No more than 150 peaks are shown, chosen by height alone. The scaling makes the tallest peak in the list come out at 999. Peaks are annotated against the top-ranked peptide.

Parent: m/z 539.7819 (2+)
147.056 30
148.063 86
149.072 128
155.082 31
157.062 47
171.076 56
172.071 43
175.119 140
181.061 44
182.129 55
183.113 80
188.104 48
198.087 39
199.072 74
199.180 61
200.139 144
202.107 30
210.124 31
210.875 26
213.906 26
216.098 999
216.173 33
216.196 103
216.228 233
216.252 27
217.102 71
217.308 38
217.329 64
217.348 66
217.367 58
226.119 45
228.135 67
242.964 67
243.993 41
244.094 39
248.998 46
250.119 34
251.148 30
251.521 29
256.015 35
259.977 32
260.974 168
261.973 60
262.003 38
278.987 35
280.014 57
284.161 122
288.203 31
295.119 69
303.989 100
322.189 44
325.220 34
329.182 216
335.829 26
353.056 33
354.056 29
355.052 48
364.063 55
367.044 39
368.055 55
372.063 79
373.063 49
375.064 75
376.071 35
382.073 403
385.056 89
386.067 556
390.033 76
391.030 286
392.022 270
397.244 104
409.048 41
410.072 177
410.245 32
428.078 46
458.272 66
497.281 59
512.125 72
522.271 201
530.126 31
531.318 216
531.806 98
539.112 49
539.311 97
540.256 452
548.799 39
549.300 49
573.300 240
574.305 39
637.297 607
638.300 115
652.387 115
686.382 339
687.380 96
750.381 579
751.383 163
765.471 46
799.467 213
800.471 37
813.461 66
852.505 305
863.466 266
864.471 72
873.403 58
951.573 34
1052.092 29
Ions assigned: 175.119 (y1), 288.203 (y2), 522.271 (y4), 637.297 (y5), 750.381 (y6), 863.466 (y7), 216.098 (b2), 329.182 (b3), 458.272 (y4-64), 573.300 (y5-64), 686.382 (y6-64), 799.467 (y7-64), 198.087 (b2-18), 199.072 (b2-17), 188.104 (a2), 574.305 (y5-64 isotope), 638.300 (y5 isotope), 687.380 (y6-64 isotope), 751.383 (y6 isotope), 800.471 (y7-64 isotope), 864.471 (y7 isotope)
Leading candidate: TNIIDSM[+15.9949]LR
Posterior probability: 0.99
Other candidates: none
Modified residues: oxidation on M7 | Theoretical neutral mass: 1077.5488 Da | Matched intensity: 39% | Bonds covered: 6 of 8 | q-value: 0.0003 | Order not fixed by the main ion series: T1-N2, S6-M7

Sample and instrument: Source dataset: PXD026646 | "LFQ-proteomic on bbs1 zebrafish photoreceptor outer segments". Sample species: Danio rerio. Experimental condition: material: photoreceptor outer segments (retina); genotype: bbs1 knockout; time: adult, 5 months; extract: sucrose gradient enriched outer segments. For digestion, trypsin was used. Peptides were fragmented with HCD and the spectra were recorded on Q Exactive HF.